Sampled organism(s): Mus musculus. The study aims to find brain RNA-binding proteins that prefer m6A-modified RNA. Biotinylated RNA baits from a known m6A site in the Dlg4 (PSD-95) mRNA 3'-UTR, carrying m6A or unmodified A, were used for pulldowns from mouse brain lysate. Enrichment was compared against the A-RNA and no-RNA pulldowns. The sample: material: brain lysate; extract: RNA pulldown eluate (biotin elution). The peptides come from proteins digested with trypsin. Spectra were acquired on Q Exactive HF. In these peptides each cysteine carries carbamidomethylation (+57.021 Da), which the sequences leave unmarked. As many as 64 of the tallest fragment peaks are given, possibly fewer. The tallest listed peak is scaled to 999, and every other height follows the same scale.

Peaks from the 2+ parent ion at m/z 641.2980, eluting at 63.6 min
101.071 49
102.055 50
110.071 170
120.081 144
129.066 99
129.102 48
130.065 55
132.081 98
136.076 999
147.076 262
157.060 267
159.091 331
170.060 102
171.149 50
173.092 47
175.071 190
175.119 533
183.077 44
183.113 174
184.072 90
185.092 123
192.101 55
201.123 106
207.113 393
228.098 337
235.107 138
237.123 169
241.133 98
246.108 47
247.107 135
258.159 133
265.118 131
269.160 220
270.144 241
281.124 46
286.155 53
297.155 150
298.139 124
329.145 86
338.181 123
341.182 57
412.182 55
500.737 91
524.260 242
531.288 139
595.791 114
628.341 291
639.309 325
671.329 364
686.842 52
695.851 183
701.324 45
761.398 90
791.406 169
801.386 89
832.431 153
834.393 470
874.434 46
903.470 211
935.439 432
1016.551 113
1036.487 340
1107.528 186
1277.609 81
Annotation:
- 120.081: imm(F)
- 136.076: imm(Y)
- 147.076: a2
- 157.060: b2-H2O
- 159.091: imm(W)
- 173.092: internal-AT
- 175.071: b2
- 175.119: y1
- 228.098: b3-H2O
- 246.108: b3
- 329.145: b4-H2O
- 338.181: y2
- 524.260: y3
- 671.329: y4
- 834.393: y5
- 935.439: y6
- 1036.487: y7
- 1107.528: y8
Top candidate: SSATTYFWYR
Chance of being right: 0.99
Runners-up: nothing close
Mods: none | Chemical formula: C61H80N14O17 | Monoisotopic mass: 1280.5826 Da | Bond coverage: 8 of 9 | Residues whose order the peaks leave open: none
Further peaks fit a co-eluting peptide: YTLAAQDLVMR/2 at m/z 640.84, with b2 265.118, y6 761.398, y7 832.431, y8 903.470, y9 1016.551